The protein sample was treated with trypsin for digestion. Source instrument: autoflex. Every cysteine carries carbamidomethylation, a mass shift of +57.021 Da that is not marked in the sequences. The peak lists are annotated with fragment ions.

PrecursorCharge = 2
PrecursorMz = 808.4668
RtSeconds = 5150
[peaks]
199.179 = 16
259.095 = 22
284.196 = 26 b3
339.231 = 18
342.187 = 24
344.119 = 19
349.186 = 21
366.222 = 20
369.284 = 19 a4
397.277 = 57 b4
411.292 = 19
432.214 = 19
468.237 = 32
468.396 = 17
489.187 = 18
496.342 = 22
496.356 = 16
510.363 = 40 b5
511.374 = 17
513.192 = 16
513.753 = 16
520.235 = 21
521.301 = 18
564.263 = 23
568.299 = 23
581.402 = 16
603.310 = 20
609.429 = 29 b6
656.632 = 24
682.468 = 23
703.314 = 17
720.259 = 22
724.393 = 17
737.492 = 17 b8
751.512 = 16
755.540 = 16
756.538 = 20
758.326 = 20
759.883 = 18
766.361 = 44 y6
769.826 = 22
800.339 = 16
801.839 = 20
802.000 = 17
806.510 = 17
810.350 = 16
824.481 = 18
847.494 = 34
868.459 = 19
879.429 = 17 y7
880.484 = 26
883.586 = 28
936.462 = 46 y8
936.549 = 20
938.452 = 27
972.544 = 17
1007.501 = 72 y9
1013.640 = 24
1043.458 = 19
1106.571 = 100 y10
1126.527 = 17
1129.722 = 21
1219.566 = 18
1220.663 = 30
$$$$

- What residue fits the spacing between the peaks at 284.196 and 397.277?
  Measured gap 113.081 versus residue mass 113.084: a match to leucine or isoleucine (L/I).

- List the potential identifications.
  * VLALIVAGLSCVLCK | 99%

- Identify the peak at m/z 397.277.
  m/z 397.277 is assigned as b4, that is, the first 4 residues (VLAL), charge 1+.

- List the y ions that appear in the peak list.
  y6, y7, y8, y9 and y10.

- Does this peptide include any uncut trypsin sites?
  Count: 0.